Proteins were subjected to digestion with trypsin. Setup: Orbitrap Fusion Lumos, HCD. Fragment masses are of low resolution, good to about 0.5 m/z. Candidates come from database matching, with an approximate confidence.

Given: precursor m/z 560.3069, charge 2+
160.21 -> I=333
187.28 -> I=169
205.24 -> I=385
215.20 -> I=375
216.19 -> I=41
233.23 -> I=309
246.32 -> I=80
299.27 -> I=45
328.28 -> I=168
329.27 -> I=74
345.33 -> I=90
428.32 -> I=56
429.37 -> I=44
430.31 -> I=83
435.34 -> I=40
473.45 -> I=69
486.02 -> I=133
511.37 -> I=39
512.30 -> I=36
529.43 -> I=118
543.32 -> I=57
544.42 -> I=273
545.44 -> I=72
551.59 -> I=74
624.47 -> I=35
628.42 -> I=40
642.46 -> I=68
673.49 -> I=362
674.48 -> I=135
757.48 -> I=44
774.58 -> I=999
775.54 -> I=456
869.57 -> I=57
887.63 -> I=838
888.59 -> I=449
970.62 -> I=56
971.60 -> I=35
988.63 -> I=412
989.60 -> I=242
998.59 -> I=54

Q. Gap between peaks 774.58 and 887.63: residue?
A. They sit 113.05 apart, and that matches leucine or isoleucine (L/I) (residue mass 113.08).

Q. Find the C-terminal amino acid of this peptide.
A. That is lysine (K).

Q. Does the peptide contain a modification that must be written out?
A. No, nothing to report.

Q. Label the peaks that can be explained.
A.
y2: 246.32
y3: 345.33
y4: 473.45
y5: 544.42
y6: 673.49
y7: 774.58
y8: 887.63
y9: 988.63
b2: 233.23
y8-H2O: 869.57
y8-H2O++: 435.34
y9-H2O: 970.62
y9-H2O++: 486.02
b2-H2O: 215.20
b3-H2O: 328.28
b4-NH3: 430.31
a2: 205.24
precursor-H2O++: 551.59
y5 isotope: 545.44
y6 isotope: 674.48
y8 isotope: 888.59
y9 isotope: 989.60

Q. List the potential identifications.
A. MTLTEAQVVK, probability 99%

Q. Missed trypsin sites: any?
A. Zero.

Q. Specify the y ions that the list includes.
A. y2, y3, y4, y5, y6, y7, y8 and y9.

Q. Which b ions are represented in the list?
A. b2.

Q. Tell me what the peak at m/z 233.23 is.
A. At m/z 233.23: b2, corresponding to the first 2 residues (MT), charge 1+.